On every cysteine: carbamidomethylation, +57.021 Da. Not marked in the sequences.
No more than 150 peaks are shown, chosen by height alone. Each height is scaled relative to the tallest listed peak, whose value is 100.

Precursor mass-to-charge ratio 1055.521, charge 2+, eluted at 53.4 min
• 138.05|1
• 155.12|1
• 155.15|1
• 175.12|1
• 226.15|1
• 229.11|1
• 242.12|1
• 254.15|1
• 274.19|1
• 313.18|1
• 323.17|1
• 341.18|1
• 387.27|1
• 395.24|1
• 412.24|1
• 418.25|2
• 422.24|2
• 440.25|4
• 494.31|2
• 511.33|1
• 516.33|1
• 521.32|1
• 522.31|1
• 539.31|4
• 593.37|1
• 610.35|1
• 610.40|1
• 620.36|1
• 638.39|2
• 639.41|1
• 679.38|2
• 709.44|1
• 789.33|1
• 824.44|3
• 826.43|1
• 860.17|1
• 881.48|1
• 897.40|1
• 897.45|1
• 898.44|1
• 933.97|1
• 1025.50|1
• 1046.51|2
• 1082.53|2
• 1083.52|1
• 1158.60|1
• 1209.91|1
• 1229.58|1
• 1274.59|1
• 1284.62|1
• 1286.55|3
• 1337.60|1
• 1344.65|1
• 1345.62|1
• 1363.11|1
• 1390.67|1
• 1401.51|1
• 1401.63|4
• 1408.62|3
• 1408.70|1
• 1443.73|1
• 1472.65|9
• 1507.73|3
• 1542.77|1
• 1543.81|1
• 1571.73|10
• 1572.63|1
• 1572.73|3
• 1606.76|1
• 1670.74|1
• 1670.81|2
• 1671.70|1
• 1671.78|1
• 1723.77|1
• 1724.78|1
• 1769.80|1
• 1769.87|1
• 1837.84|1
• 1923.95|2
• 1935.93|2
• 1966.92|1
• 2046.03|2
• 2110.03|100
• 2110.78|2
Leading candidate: VSGPVVVADGM(+15.99)GGAAM(+15.99)YELVR [confident]
Modifications: oxidation on M11 and oxidation on M16
Elemental formula: C90H148N24O30S2
Share of listed intensity explained: 79%
Backbone bonds with an ion: 17 of 20
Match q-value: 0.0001
Precursor neutral mass: 2109.027 Da
Peak identities: 175.12 is y1, 274.19 is y2, 387.27 is y3, 679.38 is y5, 826.43 is y6, 897.45 is y7, 1025.50 is y9, 1082.53 is y10, 1229.58 is y11, 1401.63 is y13, 1472.65 is y14, 1571.73 is y15, 1670.81 is y16, 1769.87 is y17, 933.97 is y18++, 1923.95 is y19, 341.18 is b4, 440.25 is b5, 539.31 is b6, 638.39 is b7, 709.44 is b8, 824.44 is b9, 881.48 is b10, 1284.62 is b15, 1723.77 is b18, 1935.93 is b20, 1507.73 is y15-CH4SO, 323.17 is b4-H2O, 422.24 is b5-H2O, 521.32 is b6-H2O, 610.40 is a7, 1046.51 is precursor-H2O++, 2110.03 is precursor, 254.15 is int GPV, 1572.73 is y15 isotope, 1724.78 is b18 isotope

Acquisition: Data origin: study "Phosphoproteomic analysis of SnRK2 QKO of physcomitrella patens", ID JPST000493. Sample conditions: organism: Physcomitrella patens. Peptides were generated by digestion with trypsin. Source instrument: TripleTOF 5600.